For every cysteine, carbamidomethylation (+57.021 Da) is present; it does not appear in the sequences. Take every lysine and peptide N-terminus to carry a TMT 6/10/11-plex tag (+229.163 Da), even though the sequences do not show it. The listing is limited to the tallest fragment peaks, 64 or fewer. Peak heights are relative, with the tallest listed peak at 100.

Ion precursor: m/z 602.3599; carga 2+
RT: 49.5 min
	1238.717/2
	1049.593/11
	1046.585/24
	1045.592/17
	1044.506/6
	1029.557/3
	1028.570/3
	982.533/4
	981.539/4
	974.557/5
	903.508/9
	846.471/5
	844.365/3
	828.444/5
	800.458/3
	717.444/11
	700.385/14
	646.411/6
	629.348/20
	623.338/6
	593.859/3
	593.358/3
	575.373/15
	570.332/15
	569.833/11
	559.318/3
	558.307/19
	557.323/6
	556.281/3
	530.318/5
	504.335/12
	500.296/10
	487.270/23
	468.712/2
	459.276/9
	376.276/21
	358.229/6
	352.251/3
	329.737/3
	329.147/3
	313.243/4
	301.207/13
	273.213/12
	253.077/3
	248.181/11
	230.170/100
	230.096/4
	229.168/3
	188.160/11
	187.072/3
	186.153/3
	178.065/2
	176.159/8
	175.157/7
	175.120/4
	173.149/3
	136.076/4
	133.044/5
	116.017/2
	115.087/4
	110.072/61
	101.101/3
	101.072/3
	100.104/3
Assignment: AGEAAAQK (secure, 99%)
Calculated monoisotopic mass: 1202.7025 Da
Share of listed intensity explained: 51%
Bond coverage: 7 of 7
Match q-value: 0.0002
Observed mass: 1202.705 Da
Fragment matches: 101.072 imm(Q), 230.170 tag ion, 273.213 a1, 301.207 b1, 329.147 GEAA internal, 358.229 b2, 376.276 y1, 459.276 a3, 487.270 b3, 504.335 y2, 530.318 a4, 558.307 b4, 575.373 y3, 593.358 p-18^2, 593.859 p-18^2 isotope, 629.348 b5, 646.411 y4, 700.385 b6, 717.444 y5, 828.444 b7, 903.508 y7

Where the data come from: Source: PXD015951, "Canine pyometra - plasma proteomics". Derived from Canis lupus familiaris. The sample: material: blood plasma. Protease used: trypsin. Instrument = Q Exactive Plus.